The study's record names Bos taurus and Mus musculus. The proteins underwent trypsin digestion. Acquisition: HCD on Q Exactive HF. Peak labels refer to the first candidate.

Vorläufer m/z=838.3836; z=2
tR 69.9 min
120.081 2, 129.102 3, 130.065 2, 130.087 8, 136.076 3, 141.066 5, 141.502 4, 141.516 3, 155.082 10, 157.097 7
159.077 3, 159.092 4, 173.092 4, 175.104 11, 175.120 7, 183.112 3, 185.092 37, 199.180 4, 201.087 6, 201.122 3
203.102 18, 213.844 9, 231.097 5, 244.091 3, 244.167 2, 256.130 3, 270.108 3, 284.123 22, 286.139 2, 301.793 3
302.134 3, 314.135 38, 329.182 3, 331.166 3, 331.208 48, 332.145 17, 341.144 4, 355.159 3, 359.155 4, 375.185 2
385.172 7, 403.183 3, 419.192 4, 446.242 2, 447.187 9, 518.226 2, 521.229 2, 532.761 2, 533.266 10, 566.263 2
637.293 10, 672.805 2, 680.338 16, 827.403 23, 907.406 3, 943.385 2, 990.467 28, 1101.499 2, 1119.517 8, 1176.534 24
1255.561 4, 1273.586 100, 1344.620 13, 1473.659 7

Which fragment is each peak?
y1 at 175.120, y3 at 331.208, y4 at 446.242, y5 at 533.266, y6 at 680.338, y7 at 827.403, y8 at 990.467, y9 at 1119.517, y10 at 1176.534, y11 at 1273.586, y11²⁺ at 637.293, y12 at 1344.620, y12²⁺ at 672.805, y13 at 1473.659, b2 at 203.102, b3 at 332.145, b4 at 403.183, y9-H2O at 1101.499, y11-H2O at 1255.561, b2-H2O at 185.092, b3-H2O at 314.135, b4-H2O at 385.172, a2 at 175.104, a4 at 375.185, int. GV-CO at 129.102, int. PG at 155.082, int. GV at 157.097, int. EA-CO at 173.092, int. EA at 201.087, int. TE at 231.097, int. PGE at 284.123, int. TEA at 302.134, int. EAPG at 355.159, int. SDGV at 359.155, int. PGEY at 447.187, immonium F at 120.081, immonium Y at 136.076

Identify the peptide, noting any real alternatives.
TTEAPGEYFFSDGVR (99%)

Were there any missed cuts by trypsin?
No missed cleavages.